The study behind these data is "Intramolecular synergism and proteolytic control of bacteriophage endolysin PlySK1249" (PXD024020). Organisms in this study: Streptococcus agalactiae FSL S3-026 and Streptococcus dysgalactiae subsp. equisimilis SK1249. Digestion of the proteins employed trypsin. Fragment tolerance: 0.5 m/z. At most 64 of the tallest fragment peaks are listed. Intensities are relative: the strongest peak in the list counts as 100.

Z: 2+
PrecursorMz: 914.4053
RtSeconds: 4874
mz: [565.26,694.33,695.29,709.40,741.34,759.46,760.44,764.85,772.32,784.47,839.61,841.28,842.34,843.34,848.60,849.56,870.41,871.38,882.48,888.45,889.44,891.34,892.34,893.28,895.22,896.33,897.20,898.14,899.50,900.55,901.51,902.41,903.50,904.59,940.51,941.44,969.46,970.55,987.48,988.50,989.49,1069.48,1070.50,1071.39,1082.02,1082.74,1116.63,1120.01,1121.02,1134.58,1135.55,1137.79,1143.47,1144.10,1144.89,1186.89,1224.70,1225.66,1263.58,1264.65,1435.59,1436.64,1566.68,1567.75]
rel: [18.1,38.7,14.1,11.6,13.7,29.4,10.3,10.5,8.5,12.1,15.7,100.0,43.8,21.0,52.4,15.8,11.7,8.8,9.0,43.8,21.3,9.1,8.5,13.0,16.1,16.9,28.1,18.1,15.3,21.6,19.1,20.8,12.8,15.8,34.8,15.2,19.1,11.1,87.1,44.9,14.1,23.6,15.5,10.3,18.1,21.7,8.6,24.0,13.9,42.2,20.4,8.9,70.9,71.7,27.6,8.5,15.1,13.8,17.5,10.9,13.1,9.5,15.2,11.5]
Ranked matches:
1. EATGTDALEVFETAMEN, 0.90
Theoretical neutral mass: 1826.7880 Da
Backbone bonds with an ion: 7 of 16
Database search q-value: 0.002
Source protein: Small ribosomal subunit protein uS7 (rpsG, Q8E3E6)
Residues: 52-68
Specificity: one end was not made by the enzyme
Explained peaks:
y5: 565.26
y6: 694.33
y6 isotope: 695.29
b8-H2O: 741.34
b8: 759.46
b8 isotope: 760.44
y7: 841.28
y7 isotope: 842.34
b9-H2O: 870.41
b9: 888.45
b9 isotope: 889.44
y8: 940.51
y8 isotope: 941.44
b10-H2O: 969.46
b10-H2O isotope: 970.55
b10: 987.48
b10 isotope: 988.50
y9: 1069.48
y9 isotope: 1070.50
b11-H2O: 1116.63
b11: 1134.58
b11 isotope: 1135.55
b12: 1263.58
b12 isotope: 1264.65
b14: 1435.59
b14 isotope: 1436.64
b15: 1566.68
b15 isotope: 1567.75